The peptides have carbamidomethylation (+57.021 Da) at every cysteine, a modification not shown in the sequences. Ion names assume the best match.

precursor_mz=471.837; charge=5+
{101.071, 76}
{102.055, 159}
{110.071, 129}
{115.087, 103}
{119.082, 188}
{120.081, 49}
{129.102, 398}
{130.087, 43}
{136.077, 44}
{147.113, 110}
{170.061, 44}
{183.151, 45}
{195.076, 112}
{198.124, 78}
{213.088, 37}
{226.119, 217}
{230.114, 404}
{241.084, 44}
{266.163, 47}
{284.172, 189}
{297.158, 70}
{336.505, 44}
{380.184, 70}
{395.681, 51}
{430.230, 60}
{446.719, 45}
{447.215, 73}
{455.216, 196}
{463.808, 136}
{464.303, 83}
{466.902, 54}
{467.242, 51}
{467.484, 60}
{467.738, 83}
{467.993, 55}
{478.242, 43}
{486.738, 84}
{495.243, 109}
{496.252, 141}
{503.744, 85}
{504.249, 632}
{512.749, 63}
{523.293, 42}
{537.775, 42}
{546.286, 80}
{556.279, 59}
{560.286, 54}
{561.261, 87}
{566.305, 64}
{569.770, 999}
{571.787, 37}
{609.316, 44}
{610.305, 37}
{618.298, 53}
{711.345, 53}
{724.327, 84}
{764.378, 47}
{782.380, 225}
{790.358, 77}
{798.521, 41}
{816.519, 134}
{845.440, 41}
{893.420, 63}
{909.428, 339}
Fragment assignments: y1+ +K (147.113) | y2+ +H (284.172) | y4+ +PD (496.252) | y6+ +TN (711.345) | y7+ +A (782.380) | y9++ +PQ (504.249) | y9+++ (336.505) | y11++ +PL (609.316) | b2+ +TQ (230.114) | b9++ (512.749) | b10++ +N (569.770) | b10+++ (380.184) | b11++ +P (618.298) | y1-H2O+ (129.102) | y1-NH3+ (130.087) | y2-H2O+ (266.163) | y4-H2O+ (478.242) | y7-H2O+ (764.378) | y8-NH3+ (893.420) | y8-H2O++ (446.719) | y8-NH3++ (447.215) | y9-H2O++ (495.243) | b2-NH3+ (213.088) | b8-H2O++ (430.230) | b9-H2O++ (503.744) | b10-NH3++ (561.261) | int. QP-CO (198.124) | int. QP (226.119) | int. PQA (297.158) | immonium Q (101.071) | immonium E (102.055) | immonium H (110.071)
Ranking:
  TQPGKEHVM(+15.99)NPLPQATNPDHK (confidence 98%)
Modifications: oxidation on M9; Chemical formula: C100H159N31O33S; Theoretical neutral mass: 2354.1437 Da; Explained intensity: 65%; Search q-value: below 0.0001; Measured neutral mass: 2354.149 Da

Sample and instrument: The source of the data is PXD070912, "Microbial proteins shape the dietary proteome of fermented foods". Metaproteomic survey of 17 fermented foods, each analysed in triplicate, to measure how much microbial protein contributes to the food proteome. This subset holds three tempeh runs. The sample: material: tempeh; extract: SDS lysate, S-Trap tryptic peptides. Enzyme used for proteolysis: trypsin. The fragmentation method was HCD, and the measurements were made on Orbitrap Exploris 480.